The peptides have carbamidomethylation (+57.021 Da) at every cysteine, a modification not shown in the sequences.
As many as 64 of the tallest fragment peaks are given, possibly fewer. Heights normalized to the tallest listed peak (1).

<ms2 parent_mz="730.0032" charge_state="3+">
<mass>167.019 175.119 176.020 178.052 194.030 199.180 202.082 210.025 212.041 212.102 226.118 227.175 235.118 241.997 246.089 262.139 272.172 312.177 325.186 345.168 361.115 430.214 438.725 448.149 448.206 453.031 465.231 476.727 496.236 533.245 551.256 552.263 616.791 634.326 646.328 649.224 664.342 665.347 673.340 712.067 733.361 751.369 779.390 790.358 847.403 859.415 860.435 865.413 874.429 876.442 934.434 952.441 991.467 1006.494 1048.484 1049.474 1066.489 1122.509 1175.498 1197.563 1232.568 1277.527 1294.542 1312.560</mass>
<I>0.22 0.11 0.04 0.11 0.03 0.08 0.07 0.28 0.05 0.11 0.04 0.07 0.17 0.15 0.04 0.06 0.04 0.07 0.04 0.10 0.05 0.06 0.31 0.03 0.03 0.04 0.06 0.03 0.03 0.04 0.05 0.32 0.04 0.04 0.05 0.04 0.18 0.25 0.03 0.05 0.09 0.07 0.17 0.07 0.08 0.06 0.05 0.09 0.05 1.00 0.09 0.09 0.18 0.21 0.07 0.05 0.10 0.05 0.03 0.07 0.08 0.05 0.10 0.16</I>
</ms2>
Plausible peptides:
* HPQSTLSNSNMDPNLSH(ox)HR [fairly high, 90%]
* HPQSTLSNSNMDPNLSHH(ox)R [very low, 5%]
The site of the modification is ambiguous.
Mods: oxidation on H17; Molecular formula: C88H138N32O32S; Monoisotopic mass: 2186.9876 Da; Precursor mass error: +0.1 ppm; Intensity explained: 70%; Backbone bonds with an ion: 15 of 18; Observed mass: 2186.988 Da
Fragment assignments (top candidate):
175.12: y1
202.08: internal-SN
212.10: internal-PN
226.12: internal-PQ
235.12: b2
246.09: internal-NM
312.18: y2
325.19: internal-PNL
345.17: b3-H2O
361.12: internal-NMD
430.21: y7-NH3²⁺
438.73: y7²⁺
448.15: internal-SNMD
448.21: y3-NH3
465.23: y3
476.73: b9²⁺
496.24: y8²⁺
533.25: b5-H2O
551.26: b5
552.26: y4
646.33: b6-H2O
664.34: b6
665.35: y5
733.36: b7-H2O
751.37: b7
779.39: y6
847.40: b8-H2O
859.42: y7-NH3
865.41: b8
876.44: y7
934.43: b9-H2O
952.44: b9
991.47: y8
1048.48: b10-H2O
1066.49: b10
1122.51: y9
1294.54: b12-H2O
1312.56: b12

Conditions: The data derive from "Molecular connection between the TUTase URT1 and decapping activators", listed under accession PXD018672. Source species: Arabidopsis thaliana. Enzyme used for proteolysis: trypsin.